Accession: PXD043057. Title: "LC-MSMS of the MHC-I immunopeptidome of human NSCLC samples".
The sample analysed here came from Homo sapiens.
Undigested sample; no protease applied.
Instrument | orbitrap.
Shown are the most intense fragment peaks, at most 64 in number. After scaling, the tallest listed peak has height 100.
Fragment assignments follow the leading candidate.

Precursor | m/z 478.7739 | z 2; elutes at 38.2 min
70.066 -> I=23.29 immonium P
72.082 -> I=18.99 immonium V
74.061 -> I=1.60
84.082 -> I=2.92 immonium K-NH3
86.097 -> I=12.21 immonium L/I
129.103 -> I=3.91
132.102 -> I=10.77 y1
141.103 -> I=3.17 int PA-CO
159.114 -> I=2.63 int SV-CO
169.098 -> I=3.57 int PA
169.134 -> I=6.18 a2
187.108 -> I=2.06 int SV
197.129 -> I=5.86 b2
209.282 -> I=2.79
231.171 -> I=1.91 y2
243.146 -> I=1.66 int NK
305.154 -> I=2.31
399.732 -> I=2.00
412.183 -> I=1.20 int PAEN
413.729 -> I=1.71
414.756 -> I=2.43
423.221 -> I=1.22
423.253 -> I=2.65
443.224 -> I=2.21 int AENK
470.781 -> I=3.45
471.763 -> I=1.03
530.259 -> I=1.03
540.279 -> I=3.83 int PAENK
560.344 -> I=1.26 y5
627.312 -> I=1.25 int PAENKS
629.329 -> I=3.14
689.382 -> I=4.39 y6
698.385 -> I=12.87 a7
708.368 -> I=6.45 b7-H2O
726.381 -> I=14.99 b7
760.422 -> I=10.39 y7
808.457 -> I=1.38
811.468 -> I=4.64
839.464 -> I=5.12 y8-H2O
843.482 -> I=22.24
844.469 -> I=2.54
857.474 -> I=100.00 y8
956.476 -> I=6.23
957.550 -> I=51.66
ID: VPAENKSVL
Conf.: very strong
Alternative assignments: -
Modifications: none
Calculated monoisotopic mass: 955.5338 Da
Mass error: -0.6 ppm
Explained intensity: 69%
Cleavages seen: 6 of 8
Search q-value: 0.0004
Protein's organism: Homo sapiens
Order not fixed by the main ion series: N5-S7